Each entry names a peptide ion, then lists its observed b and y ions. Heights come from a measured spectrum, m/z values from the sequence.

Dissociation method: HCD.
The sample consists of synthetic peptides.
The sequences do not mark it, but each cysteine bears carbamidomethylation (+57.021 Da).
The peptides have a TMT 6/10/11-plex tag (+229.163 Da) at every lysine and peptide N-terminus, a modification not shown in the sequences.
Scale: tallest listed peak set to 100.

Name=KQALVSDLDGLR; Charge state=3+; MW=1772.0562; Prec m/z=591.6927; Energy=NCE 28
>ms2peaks
714.9268;100.0% = b9²⁺
345.2245;71.4% = y3
600.8713;71.4% = b7²⁺
573.3355;28.6% = y5
450.3076;21.4% = b4²⁺
499.8418;21.4% = b5²⁺
175.1190;14.3% = y1
393.7655;14.3% = b3²⁺
743.4375;14.3% = b10²⁺
$$$$

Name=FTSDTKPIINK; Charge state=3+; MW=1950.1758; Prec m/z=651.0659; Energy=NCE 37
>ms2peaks
636.4262;100.0% = y7²⁺
813.5396;92.0% = y5
680.3453;81.0% = b4
569.8290;65.0% = b6²⁺
490.3187;46.0% = y2
603.4027;41.0% = y3
674.8975;32.0% = b8²⁺
377.2386;27.0% = b1
788.4610;27.0% = b10²⁺
376.2757;26.0% = y1
787.9796;26.0% = y10²⁺
731.4395;16.0% = b9²⁺
478.2863;13.0% = b2
585.9023;13.0% = y6²⁺
737.4557;12.0% = y9²⁺
618.3555;10.0% = b7²⁺
716.4868;9.0% = y4
781.3929;9.0% = b5
565.3184;7.0% = b3
693.9397;6.0% = y8²⁺
1138.6509;5.0% = b6
407.2734;3.0% = y5²⁺
1461.8717;2.0% = b9
1170.7975;1.0% = y6
1348.7877;1.0% = b8
$$$$

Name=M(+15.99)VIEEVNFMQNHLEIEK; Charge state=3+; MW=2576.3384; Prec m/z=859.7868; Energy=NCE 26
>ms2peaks
747.4450;100.0% = y4
915.9576;59.0% = b13²⁺
618.4024;55.0% = y3
980.4789;52.0% = b14²⁺
376.2757;48.0% = y1
505.3183;46.0% = y2
499.2976;36.0% = y6²⁺
556.3191;27.0% = y7²⁺
997.5880;24.0% = y6
1101.5422;24.0% = b16²⁺
1111.6309;23.0% = y7
1037.0210;21.0% = b15²⁺
759.4028;20.0% = y10²⁺
685.8686;18.0% = y9²⁺
847.4433;18.0% = b5
1060.5546;18.0% = b7
946.5117;16.0% = b6
589.3581;15.0% = b3
816.4243;15.0% = y11²⁺
1207.6230;13.0% = b8
865.9585;12.0% = y12²⁺
1338.6635;12.0% = b9
930.4798;11.0% = y13²⁺
1051.5431;11.0% = y15²⁺
1466.7220;10.0% = b10
1101.0773;9.0% = y16²⁺
1239.6895;9.0% = y8
1580.7650;9.0% = b11
718.4007;8.0% = b4
476.2740;7.0% = b2
620.3484;7.0% = y8²⁺
995.0011;7.0% = y14²⁺
$$$$

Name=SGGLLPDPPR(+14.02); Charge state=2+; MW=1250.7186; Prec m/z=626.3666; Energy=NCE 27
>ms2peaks
383.2401;100.0% = y3
869.4930;52.0% = b7
657.4133;5.0% = b5
189.1346;4.0% = y1
544.3292;2.0% = b4
$$$$

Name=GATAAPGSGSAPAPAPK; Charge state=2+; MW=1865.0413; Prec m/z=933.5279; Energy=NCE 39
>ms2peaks
473.3285;100.0% = y2
601.3507;54.0% = b5
530.3136;45.0% = b4
641.4184;39.0% = y4
459.2765;19.0% = b3
809.5082;17.0% = y6
358.2288;10.0% = b2
1057.5476;9.0% = b11
1265.7051;7.0% = y12
376.2757;6.0% = y1
986.5104;6.0% = b10
287.1917;5.0% = b1
1225.6375;5.0% = b13
544.3656;4.0% = y3
712.4555;3.0% = y5
755.4249;3.0% = b7
842.4570;3.0% = b8
880.5453;3.0% = y7
633.3562;2.0% = y12²⁺
899.4784;2.0% = b9
1393.7273;2.0% = b15
484.2923;1.0% = y8²⁺
1024.5989;1.0% = y9
1111.6309;1.0% = y10
1336.7422;1.0% = y13
$$$$